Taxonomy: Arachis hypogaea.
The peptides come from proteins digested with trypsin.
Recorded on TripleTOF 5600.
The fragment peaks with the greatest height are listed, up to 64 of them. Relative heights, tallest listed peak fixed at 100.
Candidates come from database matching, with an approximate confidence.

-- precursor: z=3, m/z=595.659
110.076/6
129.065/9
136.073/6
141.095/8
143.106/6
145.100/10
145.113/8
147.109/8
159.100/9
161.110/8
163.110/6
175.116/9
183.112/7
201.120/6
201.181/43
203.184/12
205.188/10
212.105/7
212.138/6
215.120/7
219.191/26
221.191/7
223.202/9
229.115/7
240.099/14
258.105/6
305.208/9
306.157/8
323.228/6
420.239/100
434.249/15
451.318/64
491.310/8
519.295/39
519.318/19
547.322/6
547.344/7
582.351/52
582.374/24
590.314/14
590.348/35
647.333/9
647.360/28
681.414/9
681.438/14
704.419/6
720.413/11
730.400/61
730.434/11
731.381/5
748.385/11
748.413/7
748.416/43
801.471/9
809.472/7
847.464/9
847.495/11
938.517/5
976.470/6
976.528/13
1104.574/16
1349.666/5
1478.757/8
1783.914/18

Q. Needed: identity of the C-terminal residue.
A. That is lysine (K).

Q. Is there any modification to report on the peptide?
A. Affirmative: an iTRAQ 8-plex tag on the N-terminus and an iTRAQ 8-plex tag on K11.

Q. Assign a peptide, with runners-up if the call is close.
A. {"(itraq8)-DVAGTVEQVMK(itraq8)": 0.99}

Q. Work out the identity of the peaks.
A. 420.239 = b1; 451.318 = y1; 730.400 = b5-H2O; 582.351 = y2; 519.295 = y6^2; 590.348 = b3; 647.360 = b4; 519.318 = b2; 1104.574 = b8; 681.438 = y3; 240.099 = int EQ-H2O; 976.528 = b7; 720.413 = a5; 847.495 = b6; 305.208 = intact tag; 129.065 = int AG; 491.310 = a2; 809.472 = y4; 183.112 = int TV-H2O; 748.413 = b5; 229.115 = int VE; 201.120 = int TV; 258.105 = int EQ; 938.517 = y5

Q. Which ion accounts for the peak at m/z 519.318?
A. Peak m/z 519.318 -> b2: the first 2 residues (DV), charge 1+.